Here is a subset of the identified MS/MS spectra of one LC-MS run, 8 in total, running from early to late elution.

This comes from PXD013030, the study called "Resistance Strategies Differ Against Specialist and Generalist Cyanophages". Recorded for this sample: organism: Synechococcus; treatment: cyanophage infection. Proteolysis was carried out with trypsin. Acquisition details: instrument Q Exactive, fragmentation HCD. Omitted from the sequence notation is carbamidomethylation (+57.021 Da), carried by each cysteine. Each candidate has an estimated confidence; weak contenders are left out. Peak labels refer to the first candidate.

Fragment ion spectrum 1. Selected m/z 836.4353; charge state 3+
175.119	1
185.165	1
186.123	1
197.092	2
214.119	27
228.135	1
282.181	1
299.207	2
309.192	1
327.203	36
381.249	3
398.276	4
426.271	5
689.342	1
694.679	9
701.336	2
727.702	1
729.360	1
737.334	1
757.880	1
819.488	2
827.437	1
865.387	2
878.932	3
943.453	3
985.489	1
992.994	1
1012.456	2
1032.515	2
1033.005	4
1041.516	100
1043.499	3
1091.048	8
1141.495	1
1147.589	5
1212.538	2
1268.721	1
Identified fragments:
175.12 → y1
701.34 → y12^2
757.88 → y13^2
878.93 → y15^2
943.45 → y16^2
992.99 → y17^2
1041.52 → y18^2
1091.05 → y19^2
727.70 → y19^3
1147.59 → y20^2
214.12 → b2
327.20 → b3
426.27 → b4
1032.52 → y18-18^2
1033.01 → y18-17^2
197.09 → b2-17
309.19 → b3-18
186.12 → a2
299.21 → a3
398.28 → a4
228.14 → int NL
Proposed peptide: VNLVPVENQLSSGQPVEEEQRR
Conf.: 90%
Next best: n/a

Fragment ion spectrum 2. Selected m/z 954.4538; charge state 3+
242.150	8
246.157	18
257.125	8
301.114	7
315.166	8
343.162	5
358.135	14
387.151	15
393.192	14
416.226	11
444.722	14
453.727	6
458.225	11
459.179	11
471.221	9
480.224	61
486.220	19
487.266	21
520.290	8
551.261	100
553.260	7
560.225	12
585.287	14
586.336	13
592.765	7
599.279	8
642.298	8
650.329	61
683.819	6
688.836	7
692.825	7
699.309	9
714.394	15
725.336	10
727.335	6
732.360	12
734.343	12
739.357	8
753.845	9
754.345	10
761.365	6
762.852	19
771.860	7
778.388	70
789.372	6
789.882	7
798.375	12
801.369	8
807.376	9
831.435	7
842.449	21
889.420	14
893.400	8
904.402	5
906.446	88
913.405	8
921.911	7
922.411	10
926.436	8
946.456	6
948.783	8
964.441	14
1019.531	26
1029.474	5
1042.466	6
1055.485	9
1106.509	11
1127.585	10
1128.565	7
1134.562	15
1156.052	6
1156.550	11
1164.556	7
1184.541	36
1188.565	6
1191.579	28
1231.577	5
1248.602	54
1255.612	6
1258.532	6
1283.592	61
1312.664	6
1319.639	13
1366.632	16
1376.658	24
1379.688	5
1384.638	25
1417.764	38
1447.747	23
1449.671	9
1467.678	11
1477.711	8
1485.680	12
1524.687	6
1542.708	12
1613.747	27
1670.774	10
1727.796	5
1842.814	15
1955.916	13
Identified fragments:
246.16 → y2
393.19 → y3
480.22 → y4
551.26 → y5
650.33 → y6
778.39 → y7
906.45 → y8
453.73 → y8^2
1019.53 → y9
1134.56 → y10
1191.58 → y11
1248.60 → y12
1319.64 → y13
1376.66 → y14
688.84 → y14^2
1477.71 → y15
739.36 → y15^2
789.88 → y16^2
1188.57 → y23^2
387.15 → b4
486.22 → b5
585.29 → b6
732.36 → b7
789.37 → b8
926.44 → b9
1055.49 → b10
592.77 → b11^2
1283.59 → b12
642.30 → b12^2
1384.64 → b13
692.83 → b13^2
1485.68 → b14
1542.71 → b15
771.86 → b15^2
1613.75 → b16
807.38 → b16^2
1670.77 → b17
1727.80 → b18
1842.81 → b19
921.91 → b19^2
1955.92 → b20
1106.51 → b22^2
1156.05 → b23^2
416.23 → y4-64
487.27 → y5-64
714.39 → y7-64
761.37 → y7-17
842.45 → y8-64
889.42 → y8-17
444.72 → y8-18^2
1127.59 → y11-64
1231.58 → y12-17
1312.66 → y14-64
1366.63 → b13-18
683.82 → b13-18^2
1467.68 → b14-18
734.34 → b14-18^2
1524.69 → b15-18
762.85 → b15-18^2
798.38 → b16-18^2
458.23 → a5
948.78 → parent-17^3
242.15 → int IQ
257.13 → int QQ
301.11 → int AGGD
343.16 → int GGDI
922.41 → b19^2+i
1156.55 → b23^2+i
Proposed peptide: AAEDVVFGHEEVTTGAGGDIQQVASM(+15.99)AR
Conf.: 99%
Next best: n/a

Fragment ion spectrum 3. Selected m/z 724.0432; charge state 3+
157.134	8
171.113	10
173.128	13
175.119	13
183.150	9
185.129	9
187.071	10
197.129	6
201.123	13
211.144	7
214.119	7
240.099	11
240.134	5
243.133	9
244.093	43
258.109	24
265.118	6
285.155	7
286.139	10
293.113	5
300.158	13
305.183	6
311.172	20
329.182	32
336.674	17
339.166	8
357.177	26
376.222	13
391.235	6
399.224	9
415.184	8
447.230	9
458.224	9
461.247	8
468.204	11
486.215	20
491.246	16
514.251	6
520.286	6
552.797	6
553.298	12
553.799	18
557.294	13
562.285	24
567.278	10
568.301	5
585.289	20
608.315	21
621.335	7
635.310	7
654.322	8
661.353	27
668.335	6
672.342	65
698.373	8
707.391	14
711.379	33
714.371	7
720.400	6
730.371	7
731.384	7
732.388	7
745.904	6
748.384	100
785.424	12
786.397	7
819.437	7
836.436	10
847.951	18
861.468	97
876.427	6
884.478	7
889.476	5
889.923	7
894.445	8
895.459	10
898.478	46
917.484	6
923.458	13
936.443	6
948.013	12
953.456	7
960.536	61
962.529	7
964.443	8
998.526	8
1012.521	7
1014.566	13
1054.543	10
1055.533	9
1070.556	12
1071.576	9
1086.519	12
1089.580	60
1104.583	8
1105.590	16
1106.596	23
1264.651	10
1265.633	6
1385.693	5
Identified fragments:
175.12 → y1
447.23 → y4
672.34 → y6
336.67 → y6^2
785.42 → y7
884.48 → y8
1070.56 → y10
1264.65 → y12
745.90 → y14^2
819.44 → y15^2
847.95 → y16^2
898.48 → y17^2
948.01 → y18^2
1385.69 → b14
654.32 → y6-18
258.11 → b3-18
357.18 → b4-18
458.22 → b5-18
286.14 → int GEV
399.22 → int GEVI
Proposed peptide: SSTVTGFLIGHGEVIPQASNR
Conf.: 90%
Next best: n/a
Probably mixed in: ADGLEVLSVADASAK, 2+, precursor 723.38. Ions: b2 187.07, b3 244.09, y3 305.18, b5 486.22, y5 491.25, y6 562.29, b6 585.29, y7 661.35, b7 698.37, y8 748.38, y9 861.47, y10 960.54, y11 1089.58

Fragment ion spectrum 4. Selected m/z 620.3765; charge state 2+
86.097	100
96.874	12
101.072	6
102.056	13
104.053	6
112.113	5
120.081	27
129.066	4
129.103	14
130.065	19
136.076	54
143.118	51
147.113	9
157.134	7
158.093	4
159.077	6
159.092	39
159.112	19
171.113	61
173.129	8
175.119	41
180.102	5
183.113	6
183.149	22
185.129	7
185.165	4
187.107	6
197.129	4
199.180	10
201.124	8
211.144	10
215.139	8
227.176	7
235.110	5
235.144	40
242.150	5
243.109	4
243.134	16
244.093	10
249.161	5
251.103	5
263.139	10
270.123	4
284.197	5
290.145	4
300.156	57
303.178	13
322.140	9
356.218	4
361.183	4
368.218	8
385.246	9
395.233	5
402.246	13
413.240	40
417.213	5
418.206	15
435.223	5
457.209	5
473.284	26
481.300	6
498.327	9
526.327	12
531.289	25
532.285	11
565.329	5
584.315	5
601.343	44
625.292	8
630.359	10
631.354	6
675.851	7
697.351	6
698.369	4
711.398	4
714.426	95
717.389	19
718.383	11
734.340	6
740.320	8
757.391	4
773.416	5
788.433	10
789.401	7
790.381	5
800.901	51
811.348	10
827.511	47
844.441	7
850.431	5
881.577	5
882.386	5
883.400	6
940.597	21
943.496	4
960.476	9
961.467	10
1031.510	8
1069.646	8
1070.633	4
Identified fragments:
175.12 → y1
303.18 → y2
402.25 → y3
473.28 → y4
601.34 → y5
714.43 → y6
827.51 → y7
940.60 → y8
1069.65 → y9
171.11 → b2
300.16 → b3
413.24 → b4
526.33 → b5
158.09 → y1-17
584.32 → y5-17
395.23 → b4-18
143.12 → a2
385.25 → a4
498.33 → a5
199.18 → int LI-28
215.14 → int LE-28
227.18 → int LI
242.15 → int LQ
243.13 → int LE
356.22 → int LEL
86.10 → imm. L/I
101.07 → imm. Q
102.06 → imm. E
Proposed peptide: GLELILQAVQR
Conf.: 99%
Next best: n/a

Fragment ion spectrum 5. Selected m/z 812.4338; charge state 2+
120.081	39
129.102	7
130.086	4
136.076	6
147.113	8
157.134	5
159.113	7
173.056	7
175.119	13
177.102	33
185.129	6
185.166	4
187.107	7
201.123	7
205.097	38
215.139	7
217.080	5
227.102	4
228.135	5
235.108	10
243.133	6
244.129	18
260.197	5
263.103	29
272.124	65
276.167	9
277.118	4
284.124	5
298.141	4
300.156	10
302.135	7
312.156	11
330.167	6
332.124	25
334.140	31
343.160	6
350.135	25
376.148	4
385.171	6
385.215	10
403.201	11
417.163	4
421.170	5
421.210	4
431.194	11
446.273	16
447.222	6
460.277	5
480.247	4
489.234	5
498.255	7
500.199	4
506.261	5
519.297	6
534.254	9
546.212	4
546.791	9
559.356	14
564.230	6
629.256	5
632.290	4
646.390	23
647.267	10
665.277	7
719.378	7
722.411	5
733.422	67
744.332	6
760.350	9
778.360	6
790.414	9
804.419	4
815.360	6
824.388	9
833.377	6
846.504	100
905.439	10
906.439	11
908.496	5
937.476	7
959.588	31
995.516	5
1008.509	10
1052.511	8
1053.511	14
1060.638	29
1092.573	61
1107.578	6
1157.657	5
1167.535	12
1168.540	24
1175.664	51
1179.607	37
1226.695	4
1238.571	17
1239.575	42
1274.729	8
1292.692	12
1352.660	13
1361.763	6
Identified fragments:
175.12 → y1
276.17 → y2
446.27 → y4
559.36 → y5
646.39 → y6
733.42 → y7
846.50 → y8
959.59 → y9
1060.64 → y10
1175.66 → y11
1274.73 → y12
1361.76 → y13
263.10 → b2
350.14 → b3
564.23 → b5
665.28 → b6
778.36 → b7
1157.66 → y11-18
332.12 → b3-18
431.19 → b4-18
647.27 → b6-18
760.35 → b7-18
235.11 → a2
159.11 → int SV-28
187.11 → int SV
201.12 → int IS
215.14 → int TI
217.08 → int DT
284.12 → int DSV-18
302.14 → int DSV
312.16 → int DTI-18
330.17 → int DTI
417.16 → int DSVD
120.08 → imm. F
Proposed peptide: FDSVDTIISSIGITR
Conf.: 99%
Next best: n/a
Probably mixed in: DGVIADFDAAEQMLK, 2+, precursor 811.89. Ions: y1 147.11, b2 173.06, y2 260.20, b3 272.12, y4 519.30, y6 719.38, y7 790.41, y8 905.44, y9 1052.51, y10 1167.54, y11 1238.57

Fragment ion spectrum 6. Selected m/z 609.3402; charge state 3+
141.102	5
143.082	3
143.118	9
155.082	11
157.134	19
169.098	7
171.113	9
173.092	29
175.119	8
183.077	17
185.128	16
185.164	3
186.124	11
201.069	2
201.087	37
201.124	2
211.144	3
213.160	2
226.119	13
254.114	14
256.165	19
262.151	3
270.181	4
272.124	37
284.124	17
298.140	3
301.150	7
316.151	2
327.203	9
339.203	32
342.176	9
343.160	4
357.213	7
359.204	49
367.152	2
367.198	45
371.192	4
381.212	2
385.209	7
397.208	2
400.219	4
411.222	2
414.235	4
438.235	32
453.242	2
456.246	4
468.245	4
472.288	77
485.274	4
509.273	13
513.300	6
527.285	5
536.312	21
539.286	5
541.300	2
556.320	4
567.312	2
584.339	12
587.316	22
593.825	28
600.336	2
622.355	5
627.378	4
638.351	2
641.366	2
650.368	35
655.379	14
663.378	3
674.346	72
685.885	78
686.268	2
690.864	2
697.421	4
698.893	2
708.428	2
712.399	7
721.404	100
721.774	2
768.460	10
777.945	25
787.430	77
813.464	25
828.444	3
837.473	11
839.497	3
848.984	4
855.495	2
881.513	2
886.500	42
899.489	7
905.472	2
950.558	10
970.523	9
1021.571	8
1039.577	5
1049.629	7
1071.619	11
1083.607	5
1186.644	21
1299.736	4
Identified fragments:
1071.62 → y10
536.31 → y10^2
1186.64 → y11
593.83 → y11^2
1299.74 → y12
650.37 → y12^2
685.89 → y13^2
721.40 → y14^2
256.17 → b3
385.21 → b4
456.25 → b5
527.29 → b6
641.37 → y12-18^2
712.40 → y14-18^2
367.20 → b4-18
438.24 → b5-18
509.27 → b6-18
622.36 → b7-18
357.21 → a4
254.11 → int EAA-18
272.12 → int EAA
298.14 → int LDS-18
316.15 → int LDS
371.19 → int VEAA
Proposed peptide: GVVEAALDSSLAIARPEK
Conf.: 90%
Next best: n/a

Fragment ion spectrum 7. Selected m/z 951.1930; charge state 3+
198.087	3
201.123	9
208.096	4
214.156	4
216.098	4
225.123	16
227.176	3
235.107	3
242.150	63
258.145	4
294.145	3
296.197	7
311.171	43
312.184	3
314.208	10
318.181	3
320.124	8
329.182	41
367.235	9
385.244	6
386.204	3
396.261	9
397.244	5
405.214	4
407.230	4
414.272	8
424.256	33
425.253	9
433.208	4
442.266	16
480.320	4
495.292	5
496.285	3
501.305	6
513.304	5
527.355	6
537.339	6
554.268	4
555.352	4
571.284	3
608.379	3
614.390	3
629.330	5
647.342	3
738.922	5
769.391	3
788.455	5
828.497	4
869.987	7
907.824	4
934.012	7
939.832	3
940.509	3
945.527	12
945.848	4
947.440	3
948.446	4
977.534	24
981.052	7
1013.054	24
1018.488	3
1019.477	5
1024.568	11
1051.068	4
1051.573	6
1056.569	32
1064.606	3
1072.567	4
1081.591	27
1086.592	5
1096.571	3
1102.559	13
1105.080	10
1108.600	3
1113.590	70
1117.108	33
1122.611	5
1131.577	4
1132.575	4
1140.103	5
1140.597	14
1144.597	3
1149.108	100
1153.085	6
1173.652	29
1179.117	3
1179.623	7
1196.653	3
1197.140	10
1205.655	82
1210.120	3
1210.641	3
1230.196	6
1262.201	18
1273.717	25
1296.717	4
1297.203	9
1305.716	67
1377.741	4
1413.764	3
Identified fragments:
501.31 → y8^2
738.92 → y12^2
788.46 → y13^2
869.99 → y14^2
934.01 → y15^2
977.53 → y16^2
1013.05 → y17^2
1056.57 → y18^2
1149.11 → y20^2
1205.66 → y21^2
1262.20 → y22^2
1305.72 → y23^2
242.15 → b2
329.18 → b3
442.27 → b4
555.35 → b5
1113.59 → b11
945.53 → y16-64^2
981.05 → y17-64^2
1024.57 → y18-64^2
1105.08 → y19-17^2
1117.11 → y20-64^2
1140.10 → y20-18^2
1140.60 → y20-17^2
1173.65 → y21-64^2
1196.65 → y21-18^2
1197.14 → y21-17^2
1230.20 → y22-64^2
1273.72 → y23-64^2
1297.20 → y23-17^2
225.12 → b2-17
311.17 → b3-18
424.26 → b4-18
537.34 → b5-18
608.38 → b6-18
1096.57 → b11-17
214.16 → a2
414.27 → a4
527.36 → a5
198.09 → int QS-18
201.12 → int SI
216.10 → int QS
227.18 → int IL
296.20 → int SIL-18
314.21 → int SIL
385.24 → int SILA
386.20 → int LANS
Proposed peptide: LQSILANSASQYVFQLSTRPM(+15.99)LLVR
Conf.: 99%
Next best: n/a

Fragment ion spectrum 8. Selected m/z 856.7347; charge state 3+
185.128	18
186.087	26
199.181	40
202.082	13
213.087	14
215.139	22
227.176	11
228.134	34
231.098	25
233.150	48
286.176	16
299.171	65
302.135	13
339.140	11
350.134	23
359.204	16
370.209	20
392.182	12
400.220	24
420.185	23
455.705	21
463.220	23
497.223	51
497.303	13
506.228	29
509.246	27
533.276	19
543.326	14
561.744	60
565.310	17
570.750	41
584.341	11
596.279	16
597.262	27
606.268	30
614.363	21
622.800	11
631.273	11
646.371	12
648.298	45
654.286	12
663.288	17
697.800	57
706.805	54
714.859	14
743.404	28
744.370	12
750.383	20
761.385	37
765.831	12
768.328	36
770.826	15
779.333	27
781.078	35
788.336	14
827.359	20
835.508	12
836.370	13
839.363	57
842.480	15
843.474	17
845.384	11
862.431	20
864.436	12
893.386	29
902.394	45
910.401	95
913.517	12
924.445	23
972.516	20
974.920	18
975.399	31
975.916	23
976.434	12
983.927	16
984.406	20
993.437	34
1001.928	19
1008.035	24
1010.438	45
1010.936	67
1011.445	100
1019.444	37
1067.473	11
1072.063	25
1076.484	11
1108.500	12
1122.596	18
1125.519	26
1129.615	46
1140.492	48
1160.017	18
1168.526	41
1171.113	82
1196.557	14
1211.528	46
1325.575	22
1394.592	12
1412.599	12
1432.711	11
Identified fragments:
233.15 → y2
202.08 → b2
339.14 → b3
509.25 → b5
596.28 → b6
768.33 → b8
839.36 → b9
420.19 → b9^2
910.40 → b10
455.71 → b10^2
1011.45 → b11
506.23 → b11^2
1140.49 → b12
570.75 → b12^2
1211.53 → b13
606.27 → b13^2
1325.58 → b14
663.29 → b14^2
1412.60 → b15
706.81 → b15^2
788.34 → b16^2
902.39 → b18^2
983.93 → b19^2
1019.44 → b20^2
1168.53 → b23^2
215.14 → y2-18
286.18 → y3-18
400.22 → y4-18
584.34 → y6-18
862.43 → y8-18
993.44 → b11-18
497.22 → b11-18^2
561.74 → b12-18^2
597.26 → b13-18^2
654.29 → b14-18^2
1394.59 → b15-18
697.80 → b15-18^2
779.33 → b16-18^2
836.37 → b17-17^2
974.92 → b19-18^2
1010.44 → b20-18^2
1010.94 → b20-17^2
1067.47 → b21-17^2
1160.02 → b23-17^2
185.13 → int AI
186.09 → int AN
213.09 → int TE-18
228.13 → int IN
231.10 → int TE
299.17 → int AIN
302.14 → int ATE
350.13 → int DYA
370.21 → int AINA
392.18 → int YID
463.22 → int IDYA
Proposed peptide: SNHGLSGDAATEANSYIDYAINALT
Conf.: 99%
Next best: n/a